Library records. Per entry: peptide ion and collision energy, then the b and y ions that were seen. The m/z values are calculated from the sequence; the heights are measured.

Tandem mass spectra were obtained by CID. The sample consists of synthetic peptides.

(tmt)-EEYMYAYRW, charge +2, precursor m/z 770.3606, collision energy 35
> 359.213,150 b1
> 361.198,30 y2
> 488.255,290 b2
> 524.262,40 y3
> 591.258,10 y8++
> 595.299,110 y4
> 651.319,390 b3
> 668.316,999 b8++
> 758.362,160 y5
> 782.359,280 b4
> 889.403,140 y6
> 945.423,370 b5
> 1016.460,480 b6
> 1052.466,330 y7
> 1179.523,170 b7
> 1181.508,240 y8

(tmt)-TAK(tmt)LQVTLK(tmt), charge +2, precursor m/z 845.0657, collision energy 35
> 331.218,75 b1
> 345.242,11 y4++
> 376.276,849 y1
> 402.255,86 b2
> 436.802,32 b4++
> 489.360,258 y2
> 500.831,97 b5++
> 550.366,64 b6++
> 590.407,451 y3
> 600.889,172 b7++
> 644.442,226 y7++
> 657.431,999 b8++
> 679.960,183 y8++
> 689.476,365 y4
> 759.513,419 b3
> 817.534,569 y5
> 872.597,311 b4
> 930.619,311 y6
> 1000.656,408 b5
> 1099.724,419 b6
> 1200.772,215 b7
> 1287.876,172 y7
> 1313.856,440 b8
> 1358.914,118 y8

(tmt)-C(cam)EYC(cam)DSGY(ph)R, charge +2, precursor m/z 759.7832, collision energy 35
> 281.605,20 y4++
> 390.201,80 b1
> 418.149,50 y2
> 475.170,30 y3
> 519.243,130 b2
> 562.202,859 y4
> 565.186,10 y8++
> 677.229,70 y5
> 682.307,130 b3
> 837.260,30 y6
> 842.337,70 b4
> 957.364,999 b5
> 1000.323,130 y7
> 1044.396,60 b6
> 1101.418,60 b7
> 1129.366,20 y8
> 1344.448,80 b8

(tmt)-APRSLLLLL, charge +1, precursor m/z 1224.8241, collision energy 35
> 554.361,165 b3
> 641.393,66 b4
> 754.477,66 b5
> 827.571,22 y7
> 867.561,187 b6
> 924.624,439 y8
> 980.645,472 b7
> 1093.729,999 b8

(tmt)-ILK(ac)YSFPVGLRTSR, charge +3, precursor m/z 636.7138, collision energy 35
> 262.151,20 y2
> 313.726,50 b3++
> 343.254,130 b1
> 345.206,30 y6++
> 363.199,50 y3
> 395.257,20 b4++
> 438.773,70 b5++
> 443.267,210 y8++
> 456.338,90 b2
> 512.307,10 b6++
> 516.801,80 y9++
> 519.300,10 y4
> 560.317,60 y10++
> 610.368,10 b8++
> 626.444,370 b3
> 641.849,10 y11++
> 689.405,30 y6
> 726.902,140 y12++
> 773.471,90 b11++
> 783.444,569 y13++
> 788.474,30 y7
> 789.507,130 b4
> 823.995,40 b12++
> 867.511,250 b13++
> 876.539,999 b5
> 885.526,110 y8
> 1023.608,100 b6
> 1119.627,20 y10

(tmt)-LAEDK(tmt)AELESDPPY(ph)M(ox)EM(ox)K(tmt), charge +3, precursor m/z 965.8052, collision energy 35
> 376.276,10 y1
> 608.353,30 b7++
> 618.766,90 y7++
> 658.361,30 b4
> 664.895,20 b8++
> 729.416,40 b9++
> 772.932,20 b10++
> 830.446,999 b11++
> 878.972,10 b12++
> 905.380,10 y12++
> 927.498,20 b13++
> 1119.527,20 y14++
> 1139.472,20 y6
> 1236.524,210 y7
> 1659.884,40 b11

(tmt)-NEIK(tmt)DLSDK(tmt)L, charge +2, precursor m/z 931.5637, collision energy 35
> 344.213,50 b1
> 402.755,10 y5++
> 473.256,130 b2
> 489.360,909 y2
> 529.816,90 b5++
> 586.340,100 b3
> 604.387,60 y3
> 629.874,40 b7++
> 638.897,50 y7++
> 687.387,350 b8++
> 691.419,120 y4
> 695.440,160 y8++
> 759.961,40 y9++
> 804.503,679 y5
> 866.016,290 b9++
> 919.530,100 y6
> 943.598,90 b4
> 1058.625,809 b5
> 1171.709,90 b6
> 1258.741,50 b7
> 1276.788,140 y7
> 1373.768,999 b8
> 1389.872,70 y8
> 1518.914,30 y9

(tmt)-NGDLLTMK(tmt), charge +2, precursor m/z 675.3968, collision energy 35
> 344.213,94 b1
> 376.276,234 y1
> 401.235,62 b2
> 507.316,172 y2
> 516.262,999 b3
> 608.364,359 y3
> 629.346,250 b4
> 721.448,156 y4
> 742.430,219 b5
> 834.532,796 y5
> 843.477,109 b6
> 949.559,47 y6
> 974.518,94 b7
> 1006.580,140 y7

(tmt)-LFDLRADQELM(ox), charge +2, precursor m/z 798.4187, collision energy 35
> 279.137,20 y2
> 343.254,60 b1
> 437.771,10 b5++
> 473.290,10 b6++
> 490.323,40 b2
> 530.803,200 b7++
> 536.238,30 y4
> 594.832,50 b8++
> 605.350,999 b3
> 651.265,30 y5
> 659.354,280 b9++
> 715.896,420 b10++
> 718.434,20 b4
> 874.535,30 b5
> 878.404,10 y7
> 945.572,10 b6
> 991.488,509 y8
> 1060.599,170 b7
> 1106.515,20 y9
> 1253.583,50 y10
> 1317.700,20 b9
> 1430.784,20 b10

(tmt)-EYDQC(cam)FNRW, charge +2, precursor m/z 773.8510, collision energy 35
> 359.213,50 b1
> 475.241,10 y3
> 522.276,30 b2
> 594.748,20 y8++
> 622.310,20 y4
> 637.303,280 b3
> 671.806,999 b8++
> 782.340,10 y5
> 910.399,240 y6
> 925.392,40 b5
> 1025.426,20 y7
> 1072.461,30 b6
> 1186.504,40 b7
> 1188.489,50 y8

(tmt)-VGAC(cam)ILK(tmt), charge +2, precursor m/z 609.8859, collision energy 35
> 329.239,430 b1
> 376.276,589 y1
> 386.260,180 b2
> 445.770,10 y6++
> 457.297,240 b3
> 489.360,370 y2
> 602.444,180 y3
> 617.328,150 b4
> 730.412,260 b5
> 762.474,330 y4
> 833.512,150 y5
> 843.496,350 b6
> 890.533,999 y6